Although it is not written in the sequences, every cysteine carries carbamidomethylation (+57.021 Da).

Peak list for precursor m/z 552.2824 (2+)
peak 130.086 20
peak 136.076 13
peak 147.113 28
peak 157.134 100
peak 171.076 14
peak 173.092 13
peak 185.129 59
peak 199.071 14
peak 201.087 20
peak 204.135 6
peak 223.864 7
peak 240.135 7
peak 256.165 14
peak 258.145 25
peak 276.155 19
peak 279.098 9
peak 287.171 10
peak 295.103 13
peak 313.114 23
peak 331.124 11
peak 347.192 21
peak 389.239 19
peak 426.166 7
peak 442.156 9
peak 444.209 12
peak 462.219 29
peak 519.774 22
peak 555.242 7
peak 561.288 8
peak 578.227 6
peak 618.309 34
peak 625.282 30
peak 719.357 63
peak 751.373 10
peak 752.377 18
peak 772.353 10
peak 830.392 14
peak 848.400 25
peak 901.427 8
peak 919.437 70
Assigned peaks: 147.113 y1; 276.155 y2; 389.239 y3; 561.288 y5; 618.309 y6; 719.357 y7; 848.400 y8; 919.437 y9; 185.129 b2; 256.165 b3; 130.086 y1-NH3; 258.145 y2-H2O; 830.392 y8-H2O; 901.427 y9-H2O; 157.134 a2; 173.092 int. AE-CO; 201.087 int. AE; 331.124 int. TGGD
Top hit: ALAETGGDLEK
Match confidence: very strong, 99%
Competing matches: none found
Modified residues: none; Calculated monoisotopic mass: 1102.5506 Da; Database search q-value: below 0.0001; Protein match: Elongation factor Ts, mitochondrial (EFTS, A0A151TIT2); Measured neutral mass: 1102.550 Da

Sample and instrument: Biological source: Cajanus cajan. The sample was digested using trypsin. The data come from Q Exactive HF.